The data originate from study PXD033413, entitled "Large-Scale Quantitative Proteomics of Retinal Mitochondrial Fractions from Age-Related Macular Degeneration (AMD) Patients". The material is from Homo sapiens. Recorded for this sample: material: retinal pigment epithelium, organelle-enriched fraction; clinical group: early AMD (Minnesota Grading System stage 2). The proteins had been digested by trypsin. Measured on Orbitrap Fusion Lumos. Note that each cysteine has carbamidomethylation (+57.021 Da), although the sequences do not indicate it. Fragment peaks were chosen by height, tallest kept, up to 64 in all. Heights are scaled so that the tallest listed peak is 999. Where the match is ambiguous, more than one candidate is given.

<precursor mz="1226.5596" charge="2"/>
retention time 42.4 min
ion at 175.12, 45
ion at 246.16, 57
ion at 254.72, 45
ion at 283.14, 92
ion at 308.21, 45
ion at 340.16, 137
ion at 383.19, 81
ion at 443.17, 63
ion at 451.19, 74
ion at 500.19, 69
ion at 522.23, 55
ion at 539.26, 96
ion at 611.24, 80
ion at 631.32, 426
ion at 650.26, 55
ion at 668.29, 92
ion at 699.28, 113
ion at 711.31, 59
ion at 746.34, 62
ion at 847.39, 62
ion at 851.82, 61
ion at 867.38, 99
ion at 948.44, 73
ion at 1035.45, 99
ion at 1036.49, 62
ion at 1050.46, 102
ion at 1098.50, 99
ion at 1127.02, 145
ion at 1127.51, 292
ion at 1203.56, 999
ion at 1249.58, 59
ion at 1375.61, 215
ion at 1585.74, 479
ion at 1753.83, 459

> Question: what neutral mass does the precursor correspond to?
Result 2451.105 Da; calc: (m/z − 1.00728) × 2.

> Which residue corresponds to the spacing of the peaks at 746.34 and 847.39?
Between the peaks lies a gap of 101.05, matching threonine (T), for which the residue mass is 101.05.

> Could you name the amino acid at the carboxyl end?
Arginine, R.

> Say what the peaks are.
175.12 [y1], 246.16 [y2], 283.14 [int(QGP)], 340.16 [int(QGPG)], 383.19 [int(PLGD)], 443.17 [int(PGQC)], 522.23 [b6-NH3], 539.26 [b6], 631.32 [y6], 699.28 [b7], 746.34 [y7], 847.39 [y8], 867.38 [b9], 948.44 [y9], 1035.45 [y10], 1098.50 [y22²⁺], 1127.02 [y23²⁺], 1127.51 [y23²⁺ iso1], 1203.56 [y12], 1249.58 [b13], 1375.61 [y14], 1585.74 [y16], 1753.83 [y18]

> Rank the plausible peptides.
AQGPGQCPAPLGDPASTTDGAQEAR - near certain